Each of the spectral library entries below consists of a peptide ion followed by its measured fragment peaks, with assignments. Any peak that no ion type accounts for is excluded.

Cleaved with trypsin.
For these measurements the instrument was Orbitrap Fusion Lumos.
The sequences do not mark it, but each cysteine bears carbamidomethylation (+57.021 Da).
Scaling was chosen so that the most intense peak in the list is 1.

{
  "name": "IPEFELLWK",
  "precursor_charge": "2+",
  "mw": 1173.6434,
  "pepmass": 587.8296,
  "data": {"1061.57": [1.00, "y8"], "1043.55": [0.04, "y8-H2O"], "964.51": [0.35, "y7"], "946.50": [0.04, "y7-H2O"], "835.47": [0.40, "y6"], "729.38": [0.15, "b6"], "701.39": [0.06, "a6"], "688.40": [0.05, "y5"], "616.30": [0.15, "b5"], "559.36": [0.08, "y4"], "519.24": [0.04, "EFEL internal"], "503.29": [0.03, "FELL internal"], "503.21": [0.10, "PEFE internal"], "446.28": [0.08, "y3"], "406.16": [0.02, "EFE internal"], "390.20": [0.07, "FEL internal"], "388.15": [0.02, "EFE-H2O internal"], "374.17": [0.07, "PEF internal"], "340.19": [0.02, "b3"], "333.19": [0.22, "y2"], "316.17": [0.02, "y2-NH3"], "315.18": [0.02, "y2-H2O"], "300.17": [0.02, "LW internal"], "277.12": [0.03, "EF internal"], "259.11": [0.01, "EF-H2O internal"], "227.10": [0.21, "PE internal"], "211.14": [0.04, "b2"], "199.11": [0.17, "PE-CO internal"], "183.15": [0.05, "a2"], "159.09": [0.08, "imm W"], "147.11": [0.11, "y1"], "130.09": [0.04, "y1-NH3"], "129.10": [0.05, "y1-H2O"], "120.08": [0.04, "imm F"]}
}
Certainty: 99%

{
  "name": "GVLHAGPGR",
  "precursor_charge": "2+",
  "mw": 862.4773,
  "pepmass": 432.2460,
  "data": {"707.39": [0.24, "y7"], "594.31": [1.00, "y6"], "577.28": [0.03, "y6-NH3"], "478.28": [0.03, "b5"], "457.25": [0.75, "y5"], "450.28": [0.02, "a5"], "440.23": [0.04, "y5-NH3"], "407.24": [0.04, "b4"], "386.21": [0.34, "y4"], "379.25": [0.05, "a4"], "369.19": [0.04, "y4-NH3"], "368.21": [0.01, "y4-H2O"], "329.19": [0.03, "y3"], "322.19": [0.02, "LHA internal"], "312.17": [0.04, "y3-NH3"], "270.18": [0.01, "b3"], "266.12": [0.02, "HAG internal"], "251.15": [0.11, "LH internal"], "223.15": [0.05, "LH-CO internal"], "215.11": [0.01, "y2-NH3"], "209.10": [0.07, "HA internal"], "181.11": [0.03, "HA-CO internal"], "175.12": [0.08, "y1"], "158.09": [0.02, "y1-NH3"], "157.10": [0.07, "b2"], "129.11": [0.01, "imm R"], "129.10": [0.17, "a2"], "112.09": [0.01, "imm R-NH3"], "110.07": [0.31, "imm H"]}
}
Certainty: 99%

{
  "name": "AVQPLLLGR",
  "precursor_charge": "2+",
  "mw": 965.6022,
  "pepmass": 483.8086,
  "data": {"796.50": [0.16, "y7"], "779.48": [0.09, "y7-NH3"], "668.44": [1.00, "y6"], "651.42": [0.03, "y6-NH3"], "571.39": [0.09, "y5"], "458.31": [0.09, "y4"], "345.22": [0.10, "y3"], "328.20": [0.01, "y3-NH3"], "324.23": [0.04, "PLL internal"], "299.17": [0.05, "b3"], "232.14": [0.08, "y2"], "228.13": [0.02, "VQ internal"], "211.14": [0.03, "PL internal"], "183.15": [0.02, "PL-CO internal"], "175.12": [0.03, "y1"], "171.11": [0.11, "b2"], "143.12": [0.25, "a2"], "101.07": [0.19, "imm Q"]}
}
Certainty: 99%